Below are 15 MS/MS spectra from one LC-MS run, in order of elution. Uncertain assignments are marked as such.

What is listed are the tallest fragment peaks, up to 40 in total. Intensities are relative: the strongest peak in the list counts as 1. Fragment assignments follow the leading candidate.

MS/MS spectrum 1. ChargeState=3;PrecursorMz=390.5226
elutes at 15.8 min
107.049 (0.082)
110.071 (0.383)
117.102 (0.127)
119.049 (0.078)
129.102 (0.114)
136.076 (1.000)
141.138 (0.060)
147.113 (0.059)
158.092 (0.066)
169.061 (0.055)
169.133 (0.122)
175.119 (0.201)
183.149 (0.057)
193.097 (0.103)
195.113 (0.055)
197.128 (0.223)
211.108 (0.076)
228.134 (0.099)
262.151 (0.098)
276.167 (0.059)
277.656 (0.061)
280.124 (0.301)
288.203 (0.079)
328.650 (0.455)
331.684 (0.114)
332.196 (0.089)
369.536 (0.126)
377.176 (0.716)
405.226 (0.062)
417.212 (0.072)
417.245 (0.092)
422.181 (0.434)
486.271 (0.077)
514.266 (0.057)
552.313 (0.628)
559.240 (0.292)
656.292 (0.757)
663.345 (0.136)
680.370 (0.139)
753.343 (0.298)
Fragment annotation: 110.07: imm(H), 136.08: imm(Y), 158.09: y1-NH3, 169.13: int. T(-h2o)L-CO, 175.12: y1, 193.10: a2, 195.11: int. PP, 197.13: int. T(-h2o)L, 262.15: y2, 280.12: y4^2, 328.65: y5^2, 377.18: y6^2, 417.21: b4, 422.18: y3, 486.27: a5, 514.27: b5, 559.24: y4, 656.29: y5, 753.34: y6
Hits:
1. GYT(-h2o)LPPHC(cam)SR (prob. 85%)
Molecular formula: C51H76N16O14S | Calculated monoisotopic mass: 1168.5448 Da | Source protein: Creatine kinase M-type (CKM, P06732)

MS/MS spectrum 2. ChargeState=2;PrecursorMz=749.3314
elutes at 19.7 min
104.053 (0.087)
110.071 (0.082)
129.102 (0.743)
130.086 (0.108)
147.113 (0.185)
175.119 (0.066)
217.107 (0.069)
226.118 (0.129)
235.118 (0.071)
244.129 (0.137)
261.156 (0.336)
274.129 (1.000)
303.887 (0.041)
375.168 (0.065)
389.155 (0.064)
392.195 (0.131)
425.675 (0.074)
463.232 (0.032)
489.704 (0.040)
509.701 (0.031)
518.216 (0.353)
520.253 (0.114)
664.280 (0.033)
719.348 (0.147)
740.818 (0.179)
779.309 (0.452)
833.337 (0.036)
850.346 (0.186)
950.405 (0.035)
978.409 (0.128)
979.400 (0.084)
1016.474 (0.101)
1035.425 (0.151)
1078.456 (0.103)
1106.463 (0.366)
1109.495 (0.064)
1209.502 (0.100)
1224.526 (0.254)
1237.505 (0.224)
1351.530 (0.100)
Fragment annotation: 104.05: imm(M), 110.07: imm(H), 129.10: y1-H2O, 130.09: y1-NH3, 147.11: y1, 217.11: b2-H2O, 235.12: b2, 244.13: y2-NH3, 261.16: y2, 274.13: b3-H2O, 375.17: y3-NH3, 389.16: b4, 392.20: y3, 425.68: b9^2, 463.23: y4, 489.70: b10^2, 509.70: b11-NH3^2, 518.22: b11^2, 520.25: y5, 664.28: b7, 719.35: y7, 740.82: p-NH3^2, 779.31: b8, 850.35: b9, 950.41: a10, 978.41: b10, 1035.43: b11, 1106.46: b12, 1109.50: y11, 1209.50: a13, 1237.51: b13, 1351.53: b14
Hits:
1. HPGD(-h2o)FGADAQGAMNK (prob. 75%)

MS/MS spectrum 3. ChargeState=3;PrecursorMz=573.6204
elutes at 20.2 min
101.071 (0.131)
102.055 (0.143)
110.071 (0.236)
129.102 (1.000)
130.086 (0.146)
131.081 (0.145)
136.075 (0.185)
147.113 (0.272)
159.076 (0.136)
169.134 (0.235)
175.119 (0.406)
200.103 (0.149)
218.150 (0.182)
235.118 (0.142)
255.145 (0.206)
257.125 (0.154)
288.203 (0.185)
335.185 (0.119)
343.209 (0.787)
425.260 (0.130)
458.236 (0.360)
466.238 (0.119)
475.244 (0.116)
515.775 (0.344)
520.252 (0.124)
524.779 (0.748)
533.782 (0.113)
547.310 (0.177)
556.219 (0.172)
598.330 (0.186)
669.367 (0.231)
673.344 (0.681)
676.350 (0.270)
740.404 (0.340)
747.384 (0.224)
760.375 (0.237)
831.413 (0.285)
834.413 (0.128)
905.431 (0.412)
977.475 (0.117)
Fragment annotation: 101.07: imm(Q), 175.12: y1, 335.19: b7^2, 598.33: b6, 669.37: b7, 673.34: y5, 740.40: b8, 760.38: y6, 831.41: y7
Hits:
1. ARSPSVAAM(ox)ASPQLC(cam)R with an M+1 precursor (prob. 90%)
Molecular formula: C69H120N24O23S2 | Calculated monoisotopic mass: 1716.8400 Da | Source protein: Isoform 2 of 3-mercaptopyruvate sulfurtransferase (MPST, P25325-2)

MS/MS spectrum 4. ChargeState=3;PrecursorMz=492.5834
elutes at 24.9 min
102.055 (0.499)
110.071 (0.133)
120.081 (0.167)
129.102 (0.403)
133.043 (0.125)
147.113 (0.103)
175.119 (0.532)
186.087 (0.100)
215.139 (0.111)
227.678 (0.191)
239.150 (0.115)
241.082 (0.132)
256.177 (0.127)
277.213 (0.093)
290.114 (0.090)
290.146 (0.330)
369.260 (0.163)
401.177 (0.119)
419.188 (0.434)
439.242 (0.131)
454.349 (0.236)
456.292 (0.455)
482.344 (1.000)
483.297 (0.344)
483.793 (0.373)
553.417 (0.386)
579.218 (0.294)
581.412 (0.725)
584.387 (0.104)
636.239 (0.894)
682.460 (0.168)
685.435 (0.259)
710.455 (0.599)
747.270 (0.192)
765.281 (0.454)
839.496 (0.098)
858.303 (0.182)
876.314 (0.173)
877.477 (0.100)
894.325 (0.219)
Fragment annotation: 102.06: imm(E), 120.08: b2-NH3^2, 133.04: imm(C(cam)), 175.12: y1, 239.15: b2-NH3, 256.18: b2, 290.11: y4^2, 290.15: y2, 369.26: b3, 401.18: y3-H2O, 419.19: y3, 454.35: a4, 482.34: b4, 553.42: a5, 579.22: y4, 581.41: b5, 636.24: y5, 682.46: a6, 710.46: b6, 747.27: y6-H2O, 765.28: y6, 839.50: b7, 876.31: y7-H2O, 894.33: y7
Hits:
1. VRLLVEEGC(cam)EDR with an M+1 precursor (prob. 99%)
Molecular formula: C60H103N19O22S | Calculated monoisotopic mass: 1473.7246 Da | Source protein: N-acetyltaurine hydrolase (PTER, Q96BW5)

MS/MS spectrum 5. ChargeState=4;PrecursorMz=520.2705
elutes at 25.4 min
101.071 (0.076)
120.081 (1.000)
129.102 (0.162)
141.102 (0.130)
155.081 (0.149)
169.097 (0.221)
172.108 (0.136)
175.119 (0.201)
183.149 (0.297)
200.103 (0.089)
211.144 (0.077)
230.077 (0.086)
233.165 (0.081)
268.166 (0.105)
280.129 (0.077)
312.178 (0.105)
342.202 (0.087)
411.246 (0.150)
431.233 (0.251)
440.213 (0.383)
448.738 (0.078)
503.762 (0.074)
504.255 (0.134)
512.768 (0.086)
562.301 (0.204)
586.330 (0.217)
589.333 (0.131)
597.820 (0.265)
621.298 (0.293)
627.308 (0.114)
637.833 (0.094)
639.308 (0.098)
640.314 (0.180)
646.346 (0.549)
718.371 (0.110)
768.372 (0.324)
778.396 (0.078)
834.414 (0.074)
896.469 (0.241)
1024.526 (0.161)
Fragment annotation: 101.07: a1, 120.08: imm(F), 141.10: int. AP-CO, 169.10: int. AP, 172.11: a2, 175.12: y1, 183.15: int. PI-CO, 200.10: b2, 211.14: int. PI, 230.08: int. ND, 268.17: int. PIG, 280.13: b3-NH3, 312.18: y2, 411.25: y3, 431.23: y11^3, 440.21: int. PIGGD, 448.74: y7^2, 503.76: y8-H2O^2, 504.26: y8-NH3^2, 512.77: y8^2, 562.30: y9^2, 597.82: y10^2, 621.30: b7-H2O, 637.83: y11-NH3^2, 639.31: b7, 640.31: y5, 646.35: y11^2, 768.37: y6, 834.41: y15^2, 896.47: y7, 1024.53: y8
Hits:
1. QAPIGGDFPAVQKQNDVHR with an M+1 precursor (prob. 99%)
Molecular formula: C90H141N29O28 | Calculated monoisotopic mass: 2076.0501 Da | Source protein: Dystrophin (DMD, P11532)

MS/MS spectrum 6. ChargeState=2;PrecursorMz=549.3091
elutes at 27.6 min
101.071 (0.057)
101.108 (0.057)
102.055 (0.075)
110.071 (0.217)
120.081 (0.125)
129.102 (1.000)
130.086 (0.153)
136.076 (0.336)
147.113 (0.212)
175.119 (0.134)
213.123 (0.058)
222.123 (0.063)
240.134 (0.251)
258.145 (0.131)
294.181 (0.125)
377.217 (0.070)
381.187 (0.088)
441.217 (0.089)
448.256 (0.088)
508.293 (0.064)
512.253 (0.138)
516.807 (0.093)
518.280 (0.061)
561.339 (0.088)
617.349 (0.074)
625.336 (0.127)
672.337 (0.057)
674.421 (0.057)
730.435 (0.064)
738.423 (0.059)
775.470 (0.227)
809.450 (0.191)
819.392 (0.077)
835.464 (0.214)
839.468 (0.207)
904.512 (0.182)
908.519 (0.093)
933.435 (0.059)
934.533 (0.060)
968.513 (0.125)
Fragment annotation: 101.11: a1, 102.06: imm(E), 120.08: imm(F), 129.10: y1-H2O, 130.09: y1-NH3, 147.11: y1, 240.13: b2-H2O, 258.15: b2, 294.18: y2, 377.22: y3-CH4SO, 441.22: y3, 448.26: y4-CH4SO, 512.25: y4, 516.81: p-CH4SO^2, 561.34: y5-CH4SO, 625.34: y5, 674.42: y6-CH4SO, 738.42: y6, 775.47: y7-CH4SO, 839.47: y7, 904.51: y8-CH4SO, 968.51: y8
Hits:
1. KETLLAM(ox)FK with an M+1 precursor (prob. 99%)
Molecular formula: C50H85N11O14S | Calculated monoisotopic mass: 1095.5998 Da | Source protein: Threonine--tRNA ligase 1, cytoplasmic (TARS1, P26639)

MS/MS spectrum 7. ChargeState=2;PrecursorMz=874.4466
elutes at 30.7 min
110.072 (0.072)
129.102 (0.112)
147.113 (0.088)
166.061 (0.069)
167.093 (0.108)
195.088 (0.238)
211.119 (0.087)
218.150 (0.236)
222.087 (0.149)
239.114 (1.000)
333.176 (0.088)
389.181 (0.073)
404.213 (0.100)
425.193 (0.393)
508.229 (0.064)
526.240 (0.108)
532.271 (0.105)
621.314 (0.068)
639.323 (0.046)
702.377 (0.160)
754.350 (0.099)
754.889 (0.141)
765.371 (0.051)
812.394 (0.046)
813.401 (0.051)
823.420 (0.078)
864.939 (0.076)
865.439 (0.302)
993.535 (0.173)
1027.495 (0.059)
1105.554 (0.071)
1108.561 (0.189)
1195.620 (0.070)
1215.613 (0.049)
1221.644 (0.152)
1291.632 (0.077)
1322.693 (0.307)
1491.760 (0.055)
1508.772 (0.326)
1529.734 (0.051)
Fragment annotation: 110.07: imm(H), 129.10: y1-H2O, 147.11: y1, 211.12: a2, 218.15: y2, 239.11: b2, 333.18: y3, 404.21: y4, 425.19: b3, 508.23: b4-H2O, 526.24: b4, 532.27: y5, 621.31: b5-H2O, 639.32: b5, 702.38: y7, 754.35: b6, 754.89: y13^2, 765.37: b13^2, 823.42: y14^2, 864.94: p-H2O^2, 865.44: y8, 993.54: y9, 1027.50: b8-H2O, 1108.56: y10, 1215.61: b10, 1221.64: y11, 1322.69: y12, 1508.77: y13, 1529.73: b13
Hits:
1. THWTLDKYGIQADAK with an M+1 precursor (prob. 99%)
Molecular formula: C79H119N21O24 | Calculated monoisotopic mass: 1745.8737 Da | Source protein: Fermitin family homolog 2 (FERMT2, Q96AC1)

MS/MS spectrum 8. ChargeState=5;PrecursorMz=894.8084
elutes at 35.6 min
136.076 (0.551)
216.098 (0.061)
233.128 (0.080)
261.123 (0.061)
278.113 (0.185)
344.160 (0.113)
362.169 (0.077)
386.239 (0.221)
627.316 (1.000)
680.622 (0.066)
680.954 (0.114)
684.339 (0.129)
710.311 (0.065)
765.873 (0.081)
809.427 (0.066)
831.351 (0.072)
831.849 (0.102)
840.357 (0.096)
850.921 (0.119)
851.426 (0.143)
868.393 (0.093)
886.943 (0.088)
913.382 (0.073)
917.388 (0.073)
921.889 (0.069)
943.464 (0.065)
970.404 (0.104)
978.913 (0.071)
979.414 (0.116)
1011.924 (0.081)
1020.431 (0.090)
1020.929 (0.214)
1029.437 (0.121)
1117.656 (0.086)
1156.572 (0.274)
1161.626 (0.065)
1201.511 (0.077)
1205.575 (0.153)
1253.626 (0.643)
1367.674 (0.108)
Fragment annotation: 136.08: imm(Y), 216.10: int. NT, 233.13: int. PY-CO, 261.12: int. PY, 278.11: int. YN, 344.16: int. TPY-H2O, 362.17: int. TPY, 386.24: y4, 627.32: y12^2, 684.34: y13^2, 710.31: int. PYTYNA, 765.87: y14^2, 809.43: y8, 831.35: b14-H2O^2, 831.85: b14-NH3^2, 840.36: b14^2, 850.92: y16^2, 851.43: y16^2+i, 913.38: b15-NH3^2, 921.89: b15^2, 943.46: y18^2, 970.40: b16-NH3^2, 978.91: b16^2, 979.41: b16^2+i, 1020.43: b17-H2O^2, 1020.93: b17-NH3^2, 1029.44: b17^2, 1156.57: y11, 1201.51: b20-NH3^2, 1205.58: y22^2, 1253.63: y12, 1367.67: y13
Hits:
1. QIHM(ox)VHKPDDDTDMYNTPYTYNAGLYNPPYSAQSHPAAK with an M+3 precursor (prob. 55%)
2. QIHMVHKPDDDTDM(ox)YNTPYTYNAGLYNPPYSAQSHPAAK with an M+3 precursor (prob. 30%)
Source protein: Sorbin and SH3 domain-containing protein 2 (SORBS2, O94875)

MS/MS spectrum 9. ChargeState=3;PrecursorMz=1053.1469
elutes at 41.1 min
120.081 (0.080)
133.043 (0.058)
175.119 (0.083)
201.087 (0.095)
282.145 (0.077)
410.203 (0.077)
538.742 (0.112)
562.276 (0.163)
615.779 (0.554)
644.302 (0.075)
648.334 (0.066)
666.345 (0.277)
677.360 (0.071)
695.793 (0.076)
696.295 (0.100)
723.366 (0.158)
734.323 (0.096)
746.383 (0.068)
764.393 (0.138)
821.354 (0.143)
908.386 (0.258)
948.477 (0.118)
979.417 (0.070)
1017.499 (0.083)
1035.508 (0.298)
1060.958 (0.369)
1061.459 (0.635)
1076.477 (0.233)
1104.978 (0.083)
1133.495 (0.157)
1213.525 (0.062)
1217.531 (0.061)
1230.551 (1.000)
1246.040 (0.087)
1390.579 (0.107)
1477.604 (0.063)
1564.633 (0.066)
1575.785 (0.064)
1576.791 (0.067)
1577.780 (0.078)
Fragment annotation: 120.08: imm(F), 133.04: imm(C(cam)), 175.12: y1, 201.09: b2, 282.15: int. PPS, 410.20: int. PPSQ, 538.74: y10^2, 562.28: y4, 615.78: y12^2, 644.30: int. PPSQFS, 648.33: b7-H2O, 666.35: b7, 695.79: y13^2, 696.30: y13^2+i, 723.37: b8, 734.32: y6, 821.35: y7, 908.39: y8, 948.48: b11, 979.42: y9, 1017.50: b12-H2O, 1035.51: b12, 1060.96: y20^2, 1061.46: y20^2+i, 1076.48: y10, 1133.50: y11, 1213.53: y12-NH3, 1230.55: y12, 1390.58: y13, 1477.60: y14, 1564.63: y15
Hits:
1. AEAPPSLGPGASPPSQFSSC(cam)PGPASSGDQMQR with an M+2 precursor (prob. 98%)
Molecular formula: C131H203N39O48S2 | Calculated monoisotopic mass: 3154.4084 Da | Source protein: PGC-1 and ERR-induced regulator in muscle protein 1 (PERM1, Q5SV97)

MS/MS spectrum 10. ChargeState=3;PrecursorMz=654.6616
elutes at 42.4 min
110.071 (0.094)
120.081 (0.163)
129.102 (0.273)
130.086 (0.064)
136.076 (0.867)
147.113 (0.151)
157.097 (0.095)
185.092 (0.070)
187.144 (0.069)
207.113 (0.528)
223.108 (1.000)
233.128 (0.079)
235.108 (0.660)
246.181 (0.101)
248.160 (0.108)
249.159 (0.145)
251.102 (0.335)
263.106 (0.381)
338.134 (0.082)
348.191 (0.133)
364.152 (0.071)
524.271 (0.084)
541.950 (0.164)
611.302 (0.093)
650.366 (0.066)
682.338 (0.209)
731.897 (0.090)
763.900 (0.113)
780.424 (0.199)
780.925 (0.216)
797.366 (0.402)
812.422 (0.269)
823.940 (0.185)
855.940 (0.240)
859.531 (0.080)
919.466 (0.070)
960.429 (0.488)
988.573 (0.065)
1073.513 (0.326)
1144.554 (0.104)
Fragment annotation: 129.10: y1-H2O, 130.09: y1-NH3, 136.08: imm(Y), 147.11: y1, 223.11: a2, 246.18: y2, 251.10: b2, 338.13: b3, 541.95: y13^3, 731.90: y12-CH4SO^2, 763.90: y12^2, 780.42: y13-CH4SO^2, 780.93: y13-CH4SO^2+i, 812.42: y13^2, 823.94: y14-CH4SO^2, 855.94: y14^2, 859.53: y7, 988.57: y8
Hits:
1. SYSPYDM(ox)LESIRKEVK with an M+1 precursor (prob. 90%)
Molecular formula: C86H137N21O29S | Calculated monoisotopic mass: 1959.9612 Da

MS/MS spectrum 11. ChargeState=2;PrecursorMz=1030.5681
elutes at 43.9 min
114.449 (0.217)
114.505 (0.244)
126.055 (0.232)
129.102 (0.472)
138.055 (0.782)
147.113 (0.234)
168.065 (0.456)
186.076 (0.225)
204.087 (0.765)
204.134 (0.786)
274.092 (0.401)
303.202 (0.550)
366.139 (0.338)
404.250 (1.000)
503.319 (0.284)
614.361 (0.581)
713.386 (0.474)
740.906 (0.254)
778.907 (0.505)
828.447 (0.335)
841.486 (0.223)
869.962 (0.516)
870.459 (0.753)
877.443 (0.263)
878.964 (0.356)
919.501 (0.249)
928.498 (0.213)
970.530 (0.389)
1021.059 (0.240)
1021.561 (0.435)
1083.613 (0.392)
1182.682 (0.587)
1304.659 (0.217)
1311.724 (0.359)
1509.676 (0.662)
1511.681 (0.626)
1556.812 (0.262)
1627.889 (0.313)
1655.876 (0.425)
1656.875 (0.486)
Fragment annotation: 129.10: y1-H2O, 147.11: y1, 204.13: y2, 303.20: y3, 404.25: y4, 503.32: y5, 614.36: b5, 713.39: b12^2, 778.91: b13^2, 828.45: b14^2, 841.49: b7, 869.96: b15-H2O^2, 870.46: b15-NH3^2, 877.44: y8, 878.96: b15^2, 919.50: b16-H2O^2, 928.50: b16^2, 970.53: b8, 1021.06: p-H2O^2, 1021.56: p-H2O^2+i, 1083.61: b9, 1182.68: b10, 1311.72: b11, 1556.81: b13, 1627.89: a14, 1655.88: b14, 1656.88: b14+i
Hits:
1. TLRKDQVELVENMVTVGK with an M+1 precursor (prob. 99%)
Molecular formula: C88H155N25O29S | Calculated monoisotopic mass: 2058.1143 Da | Source protein: Adenosine 5'-monophosphoramidase HINT3 (HINT3, Q9NQE9)

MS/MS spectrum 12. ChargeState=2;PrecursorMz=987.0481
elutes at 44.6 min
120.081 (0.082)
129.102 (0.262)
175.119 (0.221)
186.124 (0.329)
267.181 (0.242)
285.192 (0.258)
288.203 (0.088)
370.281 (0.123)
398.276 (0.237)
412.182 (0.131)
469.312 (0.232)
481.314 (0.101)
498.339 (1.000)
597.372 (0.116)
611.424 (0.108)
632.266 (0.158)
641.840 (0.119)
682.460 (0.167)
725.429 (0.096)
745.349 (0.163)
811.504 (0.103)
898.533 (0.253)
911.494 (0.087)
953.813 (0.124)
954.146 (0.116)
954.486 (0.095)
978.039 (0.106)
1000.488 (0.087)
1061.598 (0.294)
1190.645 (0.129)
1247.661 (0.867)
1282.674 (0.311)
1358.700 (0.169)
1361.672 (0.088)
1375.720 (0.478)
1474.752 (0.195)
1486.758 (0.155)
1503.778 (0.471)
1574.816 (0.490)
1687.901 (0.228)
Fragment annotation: 175.12: y1, 186.12: b2, 267.18: b3-H2O, 285.19: b3, 288.20: y2, 370.28: a4, 398.28: b4, 469.31: b5, 481.31: y4-NH3, 498.34: y4, 597.37: b6, 611.42: y5, 682.46: y6, 725.43: b7, 811.50: y7, 898.53: y8, 911.49: b9, 978.04: p-NH3^2, 1061.60: y9, 1190.65: y10, 1247.66: y11, 1358.70: y12-NH3, 1361.67: b13, 1375.72: y12, 1474.75: b14, 1486.76: y13-NH3, 1503.78: y13, 1574.82: y14, 1687.90: y15
Hits:
1. GKVLAQQGEYSEAIPILR with an M+1 precursor (prob. 99%)
Molecular formula: C88H146N24O27 | Calculated monoisotopic mass: 1971.0789 Da | Source protein: Peptidyl-prolyl cis-trans isomerase FKBP8 (FKBP8, Q14318)

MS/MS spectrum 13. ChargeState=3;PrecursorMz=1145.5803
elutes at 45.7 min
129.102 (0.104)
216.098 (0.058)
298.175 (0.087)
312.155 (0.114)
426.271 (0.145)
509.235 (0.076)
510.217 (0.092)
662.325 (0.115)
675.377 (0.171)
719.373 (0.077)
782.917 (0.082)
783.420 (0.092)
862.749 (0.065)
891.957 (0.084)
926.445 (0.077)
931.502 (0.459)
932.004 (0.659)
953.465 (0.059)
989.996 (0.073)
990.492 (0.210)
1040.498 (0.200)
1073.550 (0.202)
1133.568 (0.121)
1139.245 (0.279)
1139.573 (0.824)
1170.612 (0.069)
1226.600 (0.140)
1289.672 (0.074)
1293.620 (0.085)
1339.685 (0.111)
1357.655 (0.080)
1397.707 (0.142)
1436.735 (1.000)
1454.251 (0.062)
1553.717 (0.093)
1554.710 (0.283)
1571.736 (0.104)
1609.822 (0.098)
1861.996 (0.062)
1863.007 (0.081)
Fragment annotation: 216.10: b2, 298.18: int. PSL, 312.16: int. PVD, 426.27: int. PSLK, 509.24: b5-H2O, 510.22: b5-NH3, 675.38: y6, 782.92: y14^2, 783.42: y14^2+i, 926.45: b17-NH3^2, 931.50: y17^2, 932.00: y17^2+i, 953.47: y8, 990.00: b18-H2O^2, 990.49: b18-NH3^2, 1040.50: y9, 1139.25: p-NH3^3, 1139.57: y10, 1226.60: y11, 1339.69: y12, 1436.74: y13, 1553.72: b14-H2O, 1554.71: b14-NH3, 1571.74: b14, 1862.00: y17, 1863.01: y17+i
Hits:
1. QSPVDIDTHTAKYDPSLKPLSVSYDQATSLR with an M+2 precursor (prob. 90%)
Molecular formula: C150H238N40O52 | Calculated monoisotopic mass: 3431.7209 Da | Source protein: Carbonic anhydrase 2 (CA2, P00918)

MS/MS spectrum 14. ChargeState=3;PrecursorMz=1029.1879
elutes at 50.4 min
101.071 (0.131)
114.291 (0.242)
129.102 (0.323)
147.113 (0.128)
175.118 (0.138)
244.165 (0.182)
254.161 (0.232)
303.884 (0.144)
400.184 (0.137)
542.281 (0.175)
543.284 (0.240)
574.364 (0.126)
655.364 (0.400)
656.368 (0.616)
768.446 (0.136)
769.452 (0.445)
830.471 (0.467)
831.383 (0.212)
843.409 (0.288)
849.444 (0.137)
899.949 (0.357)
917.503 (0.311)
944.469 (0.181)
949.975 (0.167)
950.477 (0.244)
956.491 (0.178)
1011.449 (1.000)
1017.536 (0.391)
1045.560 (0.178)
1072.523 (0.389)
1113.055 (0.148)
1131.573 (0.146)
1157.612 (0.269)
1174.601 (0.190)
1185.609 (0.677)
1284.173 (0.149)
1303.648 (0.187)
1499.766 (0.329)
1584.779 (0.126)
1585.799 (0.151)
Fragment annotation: 101.07: imm(Q), 175.12: y1, 400.18: int. PSQS, 830.47: y8, 831.38: b7, 917.50: y9, 944.47: b8, 949.98: y18^2, 950.48: y18^2+i, 1045.56: y10, 1072.52: b9, 1157.61: a10, 1174.60: y11, 1185.61: b10, 1303.65: y12, 1499.77: y14, 1584.78: b14
Hits:
1. EDRVTTEIQLPSQSPVEEQSPASLSSLR with an M+2 precursor (prob. 90%)
Molecular formula: C129H215N37O50 | Calculated monoisotopic mass: 3082.5419 Da | Source protein: LIM domain only protein 7 (LMO7, Q8WWI1)

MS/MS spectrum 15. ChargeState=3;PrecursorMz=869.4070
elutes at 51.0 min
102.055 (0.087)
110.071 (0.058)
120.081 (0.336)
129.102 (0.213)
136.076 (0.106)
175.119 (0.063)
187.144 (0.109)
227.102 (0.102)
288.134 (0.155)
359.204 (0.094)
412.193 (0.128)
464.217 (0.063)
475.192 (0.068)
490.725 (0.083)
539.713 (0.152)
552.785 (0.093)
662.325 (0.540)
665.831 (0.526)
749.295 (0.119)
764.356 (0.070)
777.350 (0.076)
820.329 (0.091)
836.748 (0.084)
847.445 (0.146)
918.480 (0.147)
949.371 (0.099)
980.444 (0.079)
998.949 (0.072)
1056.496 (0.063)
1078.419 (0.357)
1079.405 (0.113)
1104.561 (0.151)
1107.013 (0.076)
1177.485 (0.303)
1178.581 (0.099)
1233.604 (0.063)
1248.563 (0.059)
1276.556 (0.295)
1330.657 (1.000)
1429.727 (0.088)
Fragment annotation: 102.06: imm(E), 175.12: y1, 227.10: int. PE, 359.20: y3, 412.19: b4-H3PO4, 475.19: b9^2, 490.73: b10-H3PO4^2, 539.71: b10^2, 552.79: y9^2, 665.83: y11^2, 749.30: b7, 820.33: b8, 836.75: p-H3PO4^3, 847.45: y7, 918.48: y8, 949.37: b9, 980.44: b10-H3PO4, 1078.42: b10, 1104.56: y9, 1177.49: b11, 1178.58: b12-H3PO4, 1233.60: y10, 1248.56: a12, 1276.56: b12, 1330.66: y11, 1429.73: y12
Hits:
1. DRAS(ph)PAAAEEVVPEWASC(cam)LKSPR (prob. 90%)
Molecular formula: C108H173N32O39PS | Calculated monoisotopic mass: 2605.1996 Da | Source protein: Synaptopodin (SYNPO, Q8N3V7)

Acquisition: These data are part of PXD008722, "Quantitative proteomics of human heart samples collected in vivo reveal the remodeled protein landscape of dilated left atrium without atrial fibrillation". Organism: Homo sapiens. Sample details: material: right atrium biopsy; clinical group: mitral valve regurgitation; fraction: 9. Cleaved with trypsin. These are HCD spectra acquired on Q Exactive.